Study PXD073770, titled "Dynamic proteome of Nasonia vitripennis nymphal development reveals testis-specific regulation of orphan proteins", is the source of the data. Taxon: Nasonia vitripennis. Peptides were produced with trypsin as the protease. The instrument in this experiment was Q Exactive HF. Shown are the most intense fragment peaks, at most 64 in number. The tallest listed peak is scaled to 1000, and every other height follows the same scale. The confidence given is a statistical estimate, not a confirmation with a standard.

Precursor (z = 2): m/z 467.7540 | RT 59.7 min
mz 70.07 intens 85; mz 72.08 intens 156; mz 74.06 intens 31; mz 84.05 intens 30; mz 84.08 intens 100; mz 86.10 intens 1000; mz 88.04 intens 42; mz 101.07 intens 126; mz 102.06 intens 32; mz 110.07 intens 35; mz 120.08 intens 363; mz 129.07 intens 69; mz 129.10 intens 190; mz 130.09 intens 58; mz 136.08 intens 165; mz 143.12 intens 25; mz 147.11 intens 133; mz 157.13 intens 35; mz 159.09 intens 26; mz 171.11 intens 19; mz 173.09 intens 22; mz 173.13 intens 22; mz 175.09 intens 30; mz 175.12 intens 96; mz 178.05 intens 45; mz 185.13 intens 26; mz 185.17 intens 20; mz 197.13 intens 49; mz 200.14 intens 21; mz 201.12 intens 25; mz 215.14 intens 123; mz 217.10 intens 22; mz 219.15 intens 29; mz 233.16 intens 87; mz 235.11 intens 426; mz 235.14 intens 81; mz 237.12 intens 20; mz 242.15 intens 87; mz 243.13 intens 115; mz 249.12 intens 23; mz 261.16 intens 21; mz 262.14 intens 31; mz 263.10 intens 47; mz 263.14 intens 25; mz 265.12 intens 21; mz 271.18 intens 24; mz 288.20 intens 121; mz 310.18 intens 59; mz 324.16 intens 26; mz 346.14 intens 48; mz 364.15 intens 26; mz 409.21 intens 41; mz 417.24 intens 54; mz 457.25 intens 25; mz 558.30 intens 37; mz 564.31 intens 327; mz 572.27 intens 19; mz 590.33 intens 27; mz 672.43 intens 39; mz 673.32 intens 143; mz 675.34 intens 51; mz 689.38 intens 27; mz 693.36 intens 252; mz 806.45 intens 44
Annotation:
m/z 175.12: y1
m/z 288.20: y2
m/z 417.24: y3
m/z 564.31: y4
m/z 693.36: y5
m/z 806.45: y6
m/z 129.07: b2
m/z 242.15: b3
m/z 271.18: y2-NH3
m/z 675.34: y5-H2O
m/z 101.07: a2
m/z 157.13: int AL-CO
m/z 185.13: int AL
m/z 215.14: int LE-CO
m/z 243.13: int LE
m/z 84.05: imm(E-H2O)
m/z 86.10: imm(L/I)
m/z 102.06: imm(E)
m/z 120.08: imm(F)
Peptide call: GALEFELR [99%]
Modifications: none | Monoisotopic mass: 933.4920 Da | Cleavages seen: 6 of 7 | Protein: Uncharacterized protein (A0A7M7QY84) | Position in protein: 382-389 | Precursor neutral mass: 933.493 Da | Stretches of unproven order: G1-A2